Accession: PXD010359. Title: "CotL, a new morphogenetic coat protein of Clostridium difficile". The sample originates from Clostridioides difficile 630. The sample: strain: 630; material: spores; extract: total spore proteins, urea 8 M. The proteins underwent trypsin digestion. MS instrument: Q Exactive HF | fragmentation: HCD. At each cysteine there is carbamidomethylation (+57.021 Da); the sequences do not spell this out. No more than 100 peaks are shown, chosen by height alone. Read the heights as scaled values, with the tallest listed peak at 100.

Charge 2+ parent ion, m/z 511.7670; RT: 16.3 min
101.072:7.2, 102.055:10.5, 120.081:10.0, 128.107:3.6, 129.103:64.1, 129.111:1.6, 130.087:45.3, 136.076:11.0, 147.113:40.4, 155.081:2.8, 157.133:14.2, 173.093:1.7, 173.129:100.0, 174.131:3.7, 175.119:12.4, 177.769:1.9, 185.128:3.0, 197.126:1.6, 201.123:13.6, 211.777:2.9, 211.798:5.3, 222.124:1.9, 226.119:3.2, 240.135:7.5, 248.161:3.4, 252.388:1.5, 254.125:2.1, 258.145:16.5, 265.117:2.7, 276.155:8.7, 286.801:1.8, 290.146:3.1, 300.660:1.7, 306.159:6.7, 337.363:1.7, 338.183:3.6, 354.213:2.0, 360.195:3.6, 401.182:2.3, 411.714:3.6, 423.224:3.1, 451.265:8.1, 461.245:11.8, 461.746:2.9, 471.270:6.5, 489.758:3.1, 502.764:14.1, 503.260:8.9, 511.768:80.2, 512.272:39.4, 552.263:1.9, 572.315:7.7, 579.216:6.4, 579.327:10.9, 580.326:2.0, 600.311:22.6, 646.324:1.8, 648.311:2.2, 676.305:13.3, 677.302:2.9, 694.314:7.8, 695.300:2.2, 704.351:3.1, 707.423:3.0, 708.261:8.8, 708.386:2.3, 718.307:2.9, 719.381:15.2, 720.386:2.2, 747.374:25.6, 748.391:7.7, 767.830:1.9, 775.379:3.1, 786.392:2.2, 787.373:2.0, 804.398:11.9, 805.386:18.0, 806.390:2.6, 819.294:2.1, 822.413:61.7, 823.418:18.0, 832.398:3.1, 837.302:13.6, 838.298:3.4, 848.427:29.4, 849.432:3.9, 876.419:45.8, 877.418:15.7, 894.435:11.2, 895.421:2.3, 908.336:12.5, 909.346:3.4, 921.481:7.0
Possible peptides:
* TVNREFEK - confident
Modifications: none | Elemental formula: C44H71N13O15 | Calculated monoisotopic mass: 1021.5193 Da | Mass error: +0.2 ppm | Bond coverage: 6 of 7 | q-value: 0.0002 | Protein match: Membrane protein (CD630_19290, Q187N8) | Position in protein: 8-15 | Species: Clostridioides difficile | Neutral mass: 1021.519 Da
Peak identities: immonium E = 102.055; immonium F = 120.081; y1-H2O = 129.103; y1-NH3 = 130.087; y1 = 147.113; a2 = 173.129; a2 isotope = 174.131; b2 = 201.123; y2-H2O = 258.145; y2 = 276.155; b5++ = 300.660; y6++ = 411.714; y3 = 423.224; y7++ = 461.245; y7++ isotope = 461.746; b4 = 471.270; precursor-H2O++ = 502.764; precursor++ = 511.768; precursor++ isotope = 512.272; y4 = 552.263; a5 = 572.315; b5 = 600.311; a6 = 719.381; a6 isotope = 720.386; b6 = 747.374; y6-H2O = 804.398; y6-NH3 = 805.386; y6-NH3 isotope = 806.390; y6 = 822.413; y6 isotope = 823.418; a7 = 848.427; a7 isotope = 849.432; b7 = 876.419; b7 isotope = 877.418; y7 = 921.481